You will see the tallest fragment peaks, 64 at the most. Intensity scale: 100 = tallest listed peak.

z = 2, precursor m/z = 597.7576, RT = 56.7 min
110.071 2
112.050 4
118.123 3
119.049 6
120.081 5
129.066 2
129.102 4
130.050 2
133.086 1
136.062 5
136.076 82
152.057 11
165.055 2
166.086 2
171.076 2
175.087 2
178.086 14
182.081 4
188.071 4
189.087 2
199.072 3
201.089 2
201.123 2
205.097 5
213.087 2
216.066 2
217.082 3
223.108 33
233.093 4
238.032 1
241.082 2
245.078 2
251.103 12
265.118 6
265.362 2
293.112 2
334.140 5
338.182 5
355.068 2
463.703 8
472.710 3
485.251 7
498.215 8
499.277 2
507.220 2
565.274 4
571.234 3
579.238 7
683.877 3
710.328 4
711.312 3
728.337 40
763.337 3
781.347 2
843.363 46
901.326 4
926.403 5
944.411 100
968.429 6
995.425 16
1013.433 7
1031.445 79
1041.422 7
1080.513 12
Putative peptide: YSTDENFRY 99%
Explained intensity: 77%
Bonds covered: 7 of 8
From protein: Interferon-induced helicase C domain-containing protein 1 (IFIH1, Q9BYX4)
Species: Homo sapiens
Stretches of unproven order: E5-N6
Fragment annotation: 944.411 (y(7)); 136.076 (immonium Y); 1031.445 (y(8)); 843.363 (y(6)); 728.337 (y(5)); 223.108 (a(2)); 995.425 (b(8)-H2O); 251.103 (b(2)); 463.703 (y(7)-H2O²⁺); 498.215 (b(8)-H2O²⁺); 1013.433 (b(8)); 485.251 (y(3)); 926.403 (y(7)-H2O); 334.140 (b(3)-H2O); 338.182 (y(2)); 120.081 (immonium F); 233.093 (b(2)-H2O); 182.081 (y(1)); 710.328 (y(5)-H2O); 199.072 (internal-TD-H2O); 472.710 (y(7)²⁺); 217.082 (internal-TD); 711.312 (y(5)-NH3); 171.076 (internal-ST-H2O); 189.087 (internal-ST); 507.220 (b(8)²⁺); 245.078 (internal-DE)

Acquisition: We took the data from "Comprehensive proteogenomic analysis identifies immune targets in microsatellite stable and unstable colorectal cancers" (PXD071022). Derived from Homo sapiens. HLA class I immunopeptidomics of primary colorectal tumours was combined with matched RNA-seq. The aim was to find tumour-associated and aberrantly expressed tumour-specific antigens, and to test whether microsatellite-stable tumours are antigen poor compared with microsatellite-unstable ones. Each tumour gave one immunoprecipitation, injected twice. The sample: material: primary tumor tissue (rectum); clinical group: rectum adenocarcinoma; extract: HLA class I peptides (W6/32 immunoprecipitation). Undigested sample; no protease applied. Instrument for these spectra: Orbitrap Ascend.